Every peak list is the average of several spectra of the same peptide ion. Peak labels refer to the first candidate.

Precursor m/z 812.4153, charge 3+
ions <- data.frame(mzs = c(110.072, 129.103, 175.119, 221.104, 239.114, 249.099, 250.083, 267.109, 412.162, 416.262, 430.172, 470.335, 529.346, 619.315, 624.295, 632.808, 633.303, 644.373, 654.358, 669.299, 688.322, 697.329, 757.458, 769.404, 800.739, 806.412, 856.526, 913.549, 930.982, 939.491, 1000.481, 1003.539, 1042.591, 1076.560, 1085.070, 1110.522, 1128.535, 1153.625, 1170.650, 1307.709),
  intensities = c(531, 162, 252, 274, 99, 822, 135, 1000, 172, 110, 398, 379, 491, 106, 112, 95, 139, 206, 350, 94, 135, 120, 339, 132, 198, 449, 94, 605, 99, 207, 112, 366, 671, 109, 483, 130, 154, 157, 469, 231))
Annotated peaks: 175.119 = y1+ | 416.262 = y3+ | 529.346 = y4+ | 644.373 = y5+ | 757.458 = y6+ | 856.526 = y7+ | 913.549 = y8+ | 1042.591 = y9+ | 1170.650 = y10+ | 1307.709 = y11+ | 654.358 = y11++ | 939.491 = y16++ | 1003.539 = y17++ | 1085.070 = y18++ | 769.404 = y19+++ | 267.109 = b2+ | 430.172 = b3+ | 1000.481 = b8+ | 1128.535 = b9+ | 633.303 = b10++ | 697.329 = b11++ | 930.982 = y16-NH3++ | 1076.560 = y18-NH3++ | 249.099 = b2-H2O+ | 412.162 = b3-H2O+ | 669.299 = b5-H2O+ | 1110.522 = b9-H2O+ | 624.295 = b10-H2O++ | 688.322 = b11-H2O++ | 239.114 = a2+ | 806.412 = prec-H2O+++ | 110.072 = H immonium
Best hit: EHYKEELAQHQEGVLDIIQR - secure, 99%
Elemental formula: C106H167N31O35
Calculated monoisotopic mass: 2434.2241 Da
Species: Escherichia coli
Order not shown by the fragments: E5-A8, I18-Q19

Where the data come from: Species sampled: Escherichia coli. The experiment used HCD for fragmentation.